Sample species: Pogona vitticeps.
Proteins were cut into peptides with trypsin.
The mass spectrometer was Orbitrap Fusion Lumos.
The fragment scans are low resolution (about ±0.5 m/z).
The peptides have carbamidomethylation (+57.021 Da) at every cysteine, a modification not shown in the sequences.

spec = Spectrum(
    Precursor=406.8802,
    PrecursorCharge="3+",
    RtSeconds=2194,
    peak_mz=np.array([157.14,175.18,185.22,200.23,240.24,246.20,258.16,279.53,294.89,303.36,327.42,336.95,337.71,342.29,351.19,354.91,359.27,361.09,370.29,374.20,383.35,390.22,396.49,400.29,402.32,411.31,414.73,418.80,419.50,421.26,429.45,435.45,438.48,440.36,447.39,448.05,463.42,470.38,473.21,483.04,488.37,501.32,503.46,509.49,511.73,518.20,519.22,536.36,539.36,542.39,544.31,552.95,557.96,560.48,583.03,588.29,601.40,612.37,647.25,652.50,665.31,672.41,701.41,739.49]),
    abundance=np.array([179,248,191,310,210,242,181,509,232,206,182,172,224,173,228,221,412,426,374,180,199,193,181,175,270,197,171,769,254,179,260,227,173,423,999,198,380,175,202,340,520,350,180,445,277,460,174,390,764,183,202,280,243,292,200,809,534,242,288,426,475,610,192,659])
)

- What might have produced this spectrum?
  NSCGKALEIAR
Match confidence: almost certain
Next best: none close

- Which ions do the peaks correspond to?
  175.18 -> y(1), 246.20 -> y(2), 359.27 -> y(3), 488.37 -> y(4), 601.40 -> y(5), 672.41 -> y(6), 336.95 -> y(6)++, 429.45 -> y(8)++, 509.49 -> y(9)++, 552.95 -> y(10)++, 157.14 -> y(1)-H2O

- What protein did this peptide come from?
  Glutaryl-CoA dehydrogenase, mitochondrial (GCDH, A0ABM5FQI7), residues 377 to 387.

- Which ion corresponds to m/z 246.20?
  m/z 246.20 is identified as y(2), representing the last 2 residues (AR), charge 1+.